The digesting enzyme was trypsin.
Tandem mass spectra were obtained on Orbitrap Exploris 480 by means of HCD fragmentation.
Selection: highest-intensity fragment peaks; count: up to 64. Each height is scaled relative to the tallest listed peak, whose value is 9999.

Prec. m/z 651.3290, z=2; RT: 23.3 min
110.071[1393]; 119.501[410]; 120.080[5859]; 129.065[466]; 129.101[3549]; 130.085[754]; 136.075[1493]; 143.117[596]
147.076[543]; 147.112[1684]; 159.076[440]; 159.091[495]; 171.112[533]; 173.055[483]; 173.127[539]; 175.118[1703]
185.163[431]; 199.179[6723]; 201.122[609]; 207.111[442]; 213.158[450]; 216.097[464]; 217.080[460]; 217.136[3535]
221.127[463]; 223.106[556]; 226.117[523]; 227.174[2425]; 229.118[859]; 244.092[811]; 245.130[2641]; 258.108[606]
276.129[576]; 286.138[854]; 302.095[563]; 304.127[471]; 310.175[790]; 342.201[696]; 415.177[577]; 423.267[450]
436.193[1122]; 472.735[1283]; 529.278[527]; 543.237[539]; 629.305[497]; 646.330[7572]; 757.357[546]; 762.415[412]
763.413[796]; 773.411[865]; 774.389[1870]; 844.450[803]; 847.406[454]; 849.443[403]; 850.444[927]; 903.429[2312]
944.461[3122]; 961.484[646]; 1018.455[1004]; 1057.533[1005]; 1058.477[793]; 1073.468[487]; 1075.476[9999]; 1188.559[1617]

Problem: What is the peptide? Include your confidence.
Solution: ILGDEQPITC(cam)R [99%]

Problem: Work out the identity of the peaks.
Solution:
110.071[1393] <?>; 119.501[410] <?>; 120.080[5859] <?>; 129.065[466] <?>; 129.101[3549] <?>; 130.085[754] <?>; 136.075[1493] <?>; 143.117[596] <int. LG-CO>
147.076[543] <?>; 147.112[1684] <?>; 159.076[440] <?>; 159.091[495] <?>; 171.112[533] <int. LG>; 173.055[483] <int. GD>; 173.127[539] <?>; 175.118[1703] <y1>
185.163[431] <?>; 199.179[6723] <a2>; 201.122[609] <?>; 207.111[442] <?>; 213.158[450] <?>; 216.097[464] <?>; 217.080[460] <?>; 217.136[3535] <?>
221.127[463] <?>; 223.106[556] <?>; 226.117[523] <int. QP>; 227.174[2425] <b2>; 229.118[859] <?>; 244.092[811] <?>; 245.130[2641] <?>; 258.108[606] <int. EQ>
276.129[576] <?>; 286.138[854] <int. LGD>; 302.095[563] <int. GDE>; 304.127[471] <?>; 310.175[790] <?>; 342.201[696] <?>; 415.177[577] <int. LGDE>; 423.267[450] <?>
436.193[1122] <y3>; 472.735[1283] <?>; 529.278[527] <?>; 543.237[539] <?>; 629.305[497] <y5-NH3>; 646.330[7572] <y5>; 757.357[546] <y6-NH3>; 762.415[412] <?>
763.413[796] <?>; 773.411[865] <?>; 774.389[1870] <y6>; 844.450[803] <?>; 847.406[454] <?>; 849.443[403] <?>; 850.444[927] <?>; 903.429[2312] <y7>
944.461[3122] <?>; 961.484[646] <?>; 1018.455[1004] <y8>; 1057.533[1005] <?>; 1058.477[793] <?>; 1073.468[487] <?>; 1075.476[9999] <y9>; 1188.559[1617] <y10>

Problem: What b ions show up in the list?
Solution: b2.